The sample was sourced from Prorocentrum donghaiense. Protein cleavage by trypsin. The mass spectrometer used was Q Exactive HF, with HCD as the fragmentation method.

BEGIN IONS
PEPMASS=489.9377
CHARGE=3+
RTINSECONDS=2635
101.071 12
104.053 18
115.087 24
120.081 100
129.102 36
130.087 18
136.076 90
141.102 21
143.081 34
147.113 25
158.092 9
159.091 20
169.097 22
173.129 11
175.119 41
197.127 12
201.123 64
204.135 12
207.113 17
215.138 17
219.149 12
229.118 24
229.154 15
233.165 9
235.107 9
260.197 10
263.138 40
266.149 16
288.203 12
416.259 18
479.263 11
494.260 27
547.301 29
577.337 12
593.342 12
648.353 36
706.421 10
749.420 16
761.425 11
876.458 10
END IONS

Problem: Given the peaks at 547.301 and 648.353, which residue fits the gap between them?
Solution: That is a gap of 101.052, so it matches threonine (T) (residue mass 101.048).

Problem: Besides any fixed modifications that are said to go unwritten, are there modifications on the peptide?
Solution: No, there is none to report.

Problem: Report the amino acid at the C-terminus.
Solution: That is arginine (R).

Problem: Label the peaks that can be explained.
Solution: y1 at 175.12, y5 at 648.35, b2 at 143.08, y4 at 547.30, int PPALD at 494.26, a2 at 115.09, Imm-M at 104.05, y3 at 416.26, int APP at 266.15, y2 at 288.20, Imm-Q at 101.07, b6 at 479.26, y6 at 761.43, y7 at 876.46, y1-NH3 at 158.09

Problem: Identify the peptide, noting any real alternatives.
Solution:
* AAAPPALDLTMQLR - 99%